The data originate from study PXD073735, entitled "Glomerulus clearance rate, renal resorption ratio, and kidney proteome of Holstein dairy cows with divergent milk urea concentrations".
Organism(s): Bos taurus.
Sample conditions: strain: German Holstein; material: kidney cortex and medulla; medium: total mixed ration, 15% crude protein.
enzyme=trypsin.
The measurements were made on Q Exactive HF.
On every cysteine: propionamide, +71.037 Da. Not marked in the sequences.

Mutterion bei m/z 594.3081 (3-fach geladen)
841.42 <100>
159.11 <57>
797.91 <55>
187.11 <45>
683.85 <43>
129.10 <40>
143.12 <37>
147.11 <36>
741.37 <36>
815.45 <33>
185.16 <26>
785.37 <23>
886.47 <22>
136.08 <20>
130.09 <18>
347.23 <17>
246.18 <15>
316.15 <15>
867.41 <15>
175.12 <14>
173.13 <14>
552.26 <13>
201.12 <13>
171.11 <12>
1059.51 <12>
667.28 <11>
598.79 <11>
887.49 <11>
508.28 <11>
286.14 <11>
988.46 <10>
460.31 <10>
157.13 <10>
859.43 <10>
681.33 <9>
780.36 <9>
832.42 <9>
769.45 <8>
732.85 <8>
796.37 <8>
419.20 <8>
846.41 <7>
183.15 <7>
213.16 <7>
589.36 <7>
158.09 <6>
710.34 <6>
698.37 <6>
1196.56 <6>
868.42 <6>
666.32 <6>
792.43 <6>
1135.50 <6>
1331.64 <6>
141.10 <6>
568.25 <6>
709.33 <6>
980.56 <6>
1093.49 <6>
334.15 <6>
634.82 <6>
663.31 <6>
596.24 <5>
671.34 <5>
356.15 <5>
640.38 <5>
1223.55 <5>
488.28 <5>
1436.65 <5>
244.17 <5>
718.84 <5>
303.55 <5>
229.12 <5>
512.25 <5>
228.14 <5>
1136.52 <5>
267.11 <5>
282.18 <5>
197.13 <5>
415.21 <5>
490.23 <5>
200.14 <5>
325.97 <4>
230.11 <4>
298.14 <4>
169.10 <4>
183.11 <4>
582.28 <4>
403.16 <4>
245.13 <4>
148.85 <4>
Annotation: y15++ = 841.42; a2 = 159.11; y14++ = 797.91; b2 = 187.11; y12++ = 683.85; y1-H2O = 129.10; y1 = 147.11; y13++ = 741.37; y7 = 815.45; y1-NH3 = 130.09; y3 = 347.23; y2 = 246.18; int(SLD) = 316.15; int(SL-CO) = 173.13; int(SL) = 201.12; y4 = 460.31; y15-H2O++ = 832.42; y13-NH3++ = 732.85; y5 = 589.36; b13-NH3++ = 709.33; int(VN[Ammonia-loss]H) = 334.15; int(LD) = 229.12; b3-H2O = 282.18; b4 = 415.21; int(APE) = 298.14; b2-H2O = 169.10; int(SL-H2O) = 183.11
Call: VSLDVN[Ammonia-loss]HFAPEELTVK
Confidence: moderate
Observed mass: 1779.902 Da